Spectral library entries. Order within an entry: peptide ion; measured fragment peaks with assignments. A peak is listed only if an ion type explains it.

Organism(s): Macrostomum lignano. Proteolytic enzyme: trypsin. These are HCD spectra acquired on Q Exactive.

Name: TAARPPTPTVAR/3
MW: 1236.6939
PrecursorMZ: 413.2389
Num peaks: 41
112.087 7 immonium R-NH3
115.087 7 int. AA-CO
143.082 5 int. AA
143.118 4 int. VA-CO
145.097 100 a2
155.082 7 b2-H2O
157.109 4 y1-H2O
158.092 8 y1-NH3
171.113 8 int. VA
173.092 30 b2
175.119 37 y1
181.097 5 int. PT-H2O
199.108 8 int. PT
201.124 4 int. TV
228.146 20 y2-H2O
229.129 8 y2-NH3
246.156 5 y2
249.145 15 b5++
272.167 17 y5++
296.160 2 int. PPT
297.671 4 b6++
299.183 13 int. AAR
345.224 12 y3
400.229 9 b4
419.743 14 y8++
446.273 25 y4
479.273 5 b5-H2O
497.793 4 y9++
526.298 5 y5-NH3
533.312 68 y10++
543.325 59 y5
559.826 9 y11-H2O++
566.341 4 a6
568.831 42 y11++
594.337 5 b6
667.390 9 a7
677.372 5 b7-H2O
695.388 7 b7
741.427 5 y7
820.466 5 y8-H2O
838.479 33 y8
Confidence: near certain

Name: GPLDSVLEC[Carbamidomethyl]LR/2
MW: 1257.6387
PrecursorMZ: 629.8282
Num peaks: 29
102.056 3 immonium E
127.087 69 a2
133.043 16 immonium C(cam)
155.082 100 b2
158.092 3 y1-NH3
159.113 3 int. SV-CO
169.097 2 int. SV-H2O
175.119 23 y1
183.150 16 int. PL-CO
185.165 4 int. VL-CO
187.108 3 int. SV
211.144 4 int. PL
213.160 2 int. VL
240.170 9 a3
243.133 2 int. LE
250.155 3 b3-H2O
268.166 17 b3
326.171 14 int. PLD
355.198 3 a4
383.192 18 b4
431.207 3 y3-NH3
448.234 13 y3
577.276 23 y4
690.361 47 y5
789.429 22 y6
876.462 51 y7
973.475 4 y8-H2O
991.489 77 y8
1104.575 27 y9
Confidence: near certain

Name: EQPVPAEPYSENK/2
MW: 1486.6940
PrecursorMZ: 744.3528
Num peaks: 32
101.071 8 immonium Q
102.055 23 a1
129.102 16 y1-H2O
130.086 3 y1-NH3
136.076 8 immonium Y
147.113 5 y1
230.113 4 a2
240.098 45 b2-H2O
241.082 20 b2-NH3
258.108 59 b2
261.155 11 y2
298.139 30 int. PAE
337.150 18 b3-H2O
355.160 10 b3
426.236 3 a4
436.221 6 b4-H2O
454.230 4 b4
477.197 6 int. EPYS
477.231 12 y4
517.743 33 y9++
558.258 3 int. PAEPY
591.239 3 int. PYSEN
719.334 3 y6-H2O
720.320 5 y6-NH3
737.345 67 y6
848.374 7 y7-H2O
866.388 11 y7
937.424 5 y8
1016.470 6 y9-H2O
1017.449 5 y9-NH3
1034.478 100 y9
1230.599 28 y11
Confidence: near certain